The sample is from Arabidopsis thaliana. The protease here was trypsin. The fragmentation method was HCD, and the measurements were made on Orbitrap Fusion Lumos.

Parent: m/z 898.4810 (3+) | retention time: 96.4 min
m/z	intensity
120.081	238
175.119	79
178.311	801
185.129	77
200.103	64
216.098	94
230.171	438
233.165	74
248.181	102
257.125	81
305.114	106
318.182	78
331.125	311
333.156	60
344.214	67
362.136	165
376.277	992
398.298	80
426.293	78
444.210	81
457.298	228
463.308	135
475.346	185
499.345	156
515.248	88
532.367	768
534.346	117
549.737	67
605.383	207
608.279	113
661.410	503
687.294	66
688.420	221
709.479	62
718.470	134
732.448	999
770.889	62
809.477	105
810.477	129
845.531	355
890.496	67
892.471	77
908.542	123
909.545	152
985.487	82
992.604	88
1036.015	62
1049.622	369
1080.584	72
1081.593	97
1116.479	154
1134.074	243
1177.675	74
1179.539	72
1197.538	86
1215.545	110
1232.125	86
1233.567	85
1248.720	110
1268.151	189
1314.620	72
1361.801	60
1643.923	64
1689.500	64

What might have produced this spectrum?
TNDLAGDGTTTSVVLAQGFIAEGVK[TMT6plex]
Confidence: very high

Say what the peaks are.
376.277 is y(1); 475.346 is y(2); 532.367 is y(3); 661.410 is y(4); 732.448 is y(5); 845.531 is y(6); 992.604 is y(7); 1049.622 is y(8); 1177.675 is y(9); 1248.720 is y(10); 1361.801 is y(11); 216.098 is b(2); 331.125 is b(3); 444.210 is b(4); 515.248 is b(5); 687.294 is b(7); 1233.567 is b(13); 1081.593 is y(20)-NH3²⁺; 1116.479 is b(12)-H2O; 1215.545 is b(13)-H2O; 1314.620 is b(14)-H2O; 892.471 is precursor-H2O³⁺; 185.129 is int(LA); 200.103 is int(AQ); 257.125 is int(AQG); 318.182 is int(GFI); 333.156 is int(QGF); 120.081 is Imm-F; 230.171 is cleaved tag

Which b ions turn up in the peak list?
b2, b3, b4, b5, b7 and b13.

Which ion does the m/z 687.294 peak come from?
m/z 687.294, ion b(7), the first 7 residues (TNDLAGD), charge 1+.

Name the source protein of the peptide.
Chaperonin 60 subunit beta 1, chloroplastic (CPN60B1, P21240), residues 136 to 160; the same sequence is also encoded elsewhere (other genes: 3).

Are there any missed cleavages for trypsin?
No, none.